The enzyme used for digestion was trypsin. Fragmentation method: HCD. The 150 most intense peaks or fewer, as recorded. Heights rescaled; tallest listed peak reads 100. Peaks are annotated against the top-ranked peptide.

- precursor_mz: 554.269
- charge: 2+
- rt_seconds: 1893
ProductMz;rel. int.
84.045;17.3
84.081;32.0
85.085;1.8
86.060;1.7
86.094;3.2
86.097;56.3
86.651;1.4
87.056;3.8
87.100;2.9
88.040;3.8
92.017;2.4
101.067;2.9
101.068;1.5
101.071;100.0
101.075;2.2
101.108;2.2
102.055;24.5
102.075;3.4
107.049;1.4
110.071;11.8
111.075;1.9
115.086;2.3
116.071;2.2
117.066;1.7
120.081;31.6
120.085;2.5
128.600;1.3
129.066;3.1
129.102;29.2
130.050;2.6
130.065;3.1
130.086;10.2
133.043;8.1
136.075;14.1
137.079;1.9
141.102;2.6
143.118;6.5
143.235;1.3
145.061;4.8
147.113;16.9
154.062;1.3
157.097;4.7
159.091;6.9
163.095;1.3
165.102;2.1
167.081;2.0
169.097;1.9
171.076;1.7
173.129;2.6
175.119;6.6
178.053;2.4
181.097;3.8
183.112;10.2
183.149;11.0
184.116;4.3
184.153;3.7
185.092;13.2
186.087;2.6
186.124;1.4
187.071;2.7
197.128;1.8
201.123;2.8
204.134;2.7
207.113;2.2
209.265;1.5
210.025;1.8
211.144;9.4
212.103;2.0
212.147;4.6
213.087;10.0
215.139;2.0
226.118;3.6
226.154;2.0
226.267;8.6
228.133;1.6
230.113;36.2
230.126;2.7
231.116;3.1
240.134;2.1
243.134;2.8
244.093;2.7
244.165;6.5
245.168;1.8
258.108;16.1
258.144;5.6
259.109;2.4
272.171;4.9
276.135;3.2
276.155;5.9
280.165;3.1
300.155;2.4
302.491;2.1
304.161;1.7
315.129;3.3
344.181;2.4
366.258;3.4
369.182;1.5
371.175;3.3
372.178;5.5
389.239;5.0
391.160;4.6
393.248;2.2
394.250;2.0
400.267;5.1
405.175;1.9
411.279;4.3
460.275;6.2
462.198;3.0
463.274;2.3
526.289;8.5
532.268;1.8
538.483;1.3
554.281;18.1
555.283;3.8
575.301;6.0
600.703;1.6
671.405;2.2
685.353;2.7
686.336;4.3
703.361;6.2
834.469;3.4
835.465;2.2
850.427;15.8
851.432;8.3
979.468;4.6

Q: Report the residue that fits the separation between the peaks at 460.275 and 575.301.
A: Peak-to-peak difference 115.026; matches aspartate (D), residue mass 115.027.

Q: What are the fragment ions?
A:
147.113	y1+ +K
276.155	y2+ +E
389.239	y3+ +L
460.275	y4+ +A
575.301	y5+ +D
703.361	y6+ +Q
850.427	y7+ +F
979.468	y8+ +E
129.066	b1+ +[+57.0215]-A
258.108	b2+ +E
405.175	b3+ +F
129.102	y1-H2O+
130.086	y1-NH3+
258.144	y2-H2O+
685.353	y6-H2O+
686.336	y6-NH3+
101.071	a1+
230.113	a2+
187.071	internal-DA
215.139	internal-LE-CO
243.134	internal-LE
244.093	internal-QD
276.135	internal-FQ
300.155	internal-DAL
315.129	internal-QDA
391.160	internal-FQD
462.198	internal-FQDA
84.045	Imm-E-H2O
84.081	Imm-K-NH3
86.097	Imm-L/I
88.040	Imm-D
101.108	Imm-K
102.055	Imm-E
120.081	Imm-F
85.085	Imm-K-NH3 isotope
87.100	Imm-L/I isotope
231.116	a2+ isotope
259.109	b2+ isotope
851.432	y7+ isotope

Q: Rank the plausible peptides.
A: [+57.0215]-AEFQDALEK (85%)

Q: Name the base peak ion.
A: m/z 101.071: a1+, the first residue (A), charge 1+, minus CO.

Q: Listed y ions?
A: y1, y2, y3, y4, y5, y6, y7 and y8.